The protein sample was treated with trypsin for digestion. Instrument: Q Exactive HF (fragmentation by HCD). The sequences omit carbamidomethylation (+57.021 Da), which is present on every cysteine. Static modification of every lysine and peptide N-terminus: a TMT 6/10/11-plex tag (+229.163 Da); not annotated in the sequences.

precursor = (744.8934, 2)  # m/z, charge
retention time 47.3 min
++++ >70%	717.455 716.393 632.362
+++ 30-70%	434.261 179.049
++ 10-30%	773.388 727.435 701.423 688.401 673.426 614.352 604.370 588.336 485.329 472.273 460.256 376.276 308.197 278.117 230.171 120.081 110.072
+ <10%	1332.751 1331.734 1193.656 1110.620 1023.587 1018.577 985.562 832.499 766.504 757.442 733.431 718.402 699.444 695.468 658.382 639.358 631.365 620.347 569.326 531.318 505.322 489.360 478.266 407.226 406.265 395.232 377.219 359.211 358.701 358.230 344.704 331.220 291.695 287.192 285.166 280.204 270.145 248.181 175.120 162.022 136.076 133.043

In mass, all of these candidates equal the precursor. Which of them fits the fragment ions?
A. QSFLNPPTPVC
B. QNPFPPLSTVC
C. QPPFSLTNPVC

B fits best.

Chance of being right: 0.99
Fragment assignments: 120.081: immonium F, 133.043: immonium C(cam), 179.049: y1+, 230.171: whole tag, 278.117: y2+, 308.197: internal-PPL, 358.230: b1+, 395.232: internal-PPLS, 472.273: b2+, 569.326: b3+, 688.401: a4+, 716.393: b4+, 773.388: y7+, 1023.587: b7+, 1110.620: b8+, 1193.656: b9-H2O+